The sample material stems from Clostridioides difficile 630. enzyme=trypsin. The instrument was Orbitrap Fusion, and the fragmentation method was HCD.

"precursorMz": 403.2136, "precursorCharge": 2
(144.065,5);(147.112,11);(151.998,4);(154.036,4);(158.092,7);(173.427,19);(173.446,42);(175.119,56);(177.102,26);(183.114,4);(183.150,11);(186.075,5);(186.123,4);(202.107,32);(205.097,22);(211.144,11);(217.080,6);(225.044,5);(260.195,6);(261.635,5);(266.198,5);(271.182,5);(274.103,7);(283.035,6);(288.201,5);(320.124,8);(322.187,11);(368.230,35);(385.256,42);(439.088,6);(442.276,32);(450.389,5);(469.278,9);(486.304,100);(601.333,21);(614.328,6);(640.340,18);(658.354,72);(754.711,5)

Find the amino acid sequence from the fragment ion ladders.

Precursor m/z 403.2136 at 2+ works out to 804.413 Da neutral mass.

y series from the C-terminal end, starting value H2O + H+ (19.018):
y1 175.119: +156.101 = R
y2 288.201: +113.082 = L/I
y3 385.256: +97.055 = P
y4 486.304: +101.048 = T
y5 601.333: +115.029 = D
y6 658.354: +57.021 = G
Whole peptide (MH+) minus the last y ion: 147.07 = F

Reading the b ions from the N-terminus, with a proton (1.007) as the start:
b2 205.097: +204.090 = possibly F + G (order not shown)
b3 320.124: +115.027 = D

Spectrum assigned to FGDTPIR (calc. 804.413 Da). The mass differences alone cannot distinguish L from I.

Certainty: 0.99
Identified fragments:
  486.304 y4+
  658.354 y6+
  175.119 y1+
  385.256 y3+
  368.230 y3-NH3+
  177.102 a2+
  205.097 b2+
  601.333 y5+
  640.340 y6-H2O+
  183.150 internal-PI-CO
  211.144 internal-PI
  469.278 y4-NH3+
  320.124 b3+
  158.092 y1-NH3+
  274.103 internal-GDT
  217.080 internal-DT
  288.201 y2+